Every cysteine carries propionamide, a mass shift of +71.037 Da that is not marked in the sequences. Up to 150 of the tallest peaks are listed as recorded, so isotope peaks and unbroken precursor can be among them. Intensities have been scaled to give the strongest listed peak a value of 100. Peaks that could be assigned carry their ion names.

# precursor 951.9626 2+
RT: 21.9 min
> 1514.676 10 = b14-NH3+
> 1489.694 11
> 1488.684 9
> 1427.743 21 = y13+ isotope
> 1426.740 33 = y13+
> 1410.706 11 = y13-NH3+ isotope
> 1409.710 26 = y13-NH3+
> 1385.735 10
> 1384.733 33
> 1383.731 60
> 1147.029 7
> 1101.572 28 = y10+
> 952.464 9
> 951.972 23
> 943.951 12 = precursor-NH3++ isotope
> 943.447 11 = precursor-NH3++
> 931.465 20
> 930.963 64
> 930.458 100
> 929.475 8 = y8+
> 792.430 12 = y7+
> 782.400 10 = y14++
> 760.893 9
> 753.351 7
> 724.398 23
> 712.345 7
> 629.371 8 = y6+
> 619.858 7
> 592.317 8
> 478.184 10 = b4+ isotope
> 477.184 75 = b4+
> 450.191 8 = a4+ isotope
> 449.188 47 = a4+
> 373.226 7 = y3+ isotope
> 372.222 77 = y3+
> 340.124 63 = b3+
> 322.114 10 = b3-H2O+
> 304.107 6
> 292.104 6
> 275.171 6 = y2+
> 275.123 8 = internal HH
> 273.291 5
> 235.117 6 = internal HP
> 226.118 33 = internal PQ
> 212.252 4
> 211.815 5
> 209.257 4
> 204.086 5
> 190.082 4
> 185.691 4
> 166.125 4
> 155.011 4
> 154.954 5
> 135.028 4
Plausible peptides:
1) DSHHPAR[Deamidated]TAHYGSLPQK	possible

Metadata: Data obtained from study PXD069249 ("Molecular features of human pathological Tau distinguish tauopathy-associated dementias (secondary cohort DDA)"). Origin (species): Homo sapiens. Sample details: material: brain tissue, Brodmann area 39; extract: sarkosyl-insoluble fraction; clinical group: corticobasal degeneration. The proteins were cleaved with trypsin. Fragmentation by HCD; spectra measured on Q Exactive HF.